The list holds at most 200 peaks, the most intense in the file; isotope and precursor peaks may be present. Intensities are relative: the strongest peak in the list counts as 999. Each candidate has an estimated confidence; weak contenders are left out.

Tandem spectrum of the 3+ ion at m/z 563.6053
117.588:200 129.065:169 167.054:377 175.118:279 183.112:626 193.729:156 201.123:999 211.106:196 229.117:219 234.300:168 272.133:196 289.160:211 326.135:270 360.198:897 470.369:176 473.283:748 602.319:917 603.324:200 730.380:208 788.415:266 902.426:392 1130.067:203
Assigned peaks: y1 175.118; y2 289.160; y3 360.198; y4 473.283; y5 602.319; y6 730.380; y8 902.426; b2 229.117; y2-NH3 272.133; b2-H2O 211.106; b3-H2O 326.135; a2 201.123; y5 M+1 603.324
Sequence: EVDITTQDGQELANR - 99%
Molecular formula: C68H113N21O29
Monoisotopic mass: 1687.8013 Da
Explained intensity: 71%
Cleavages seen: 8 of 14
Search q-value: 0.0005
Protein match: Putative Thioredoxin (NITMOv2_2266, A0A0K2GDI8)
Location: 35-49
Organism: Nitrospira moscoviensis

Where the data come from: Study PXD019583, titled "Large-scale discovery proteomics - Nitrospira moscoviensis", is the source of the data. The biological source of the sample is Nitrospira moscoviensis. The sample: run type: fraction series; strain: M-1; genome: NZ_CP011801.1; material: cells; medium: NOB mineral salts medium with nitrite; setting: membrane bioreactor, steady state; extract: soluble protein fraction, high pH reversed-phase fractionated; fraction: high pH fraction 1. Proteolysis was carried out with trypsin. Mass spectrometer: Q Exactive.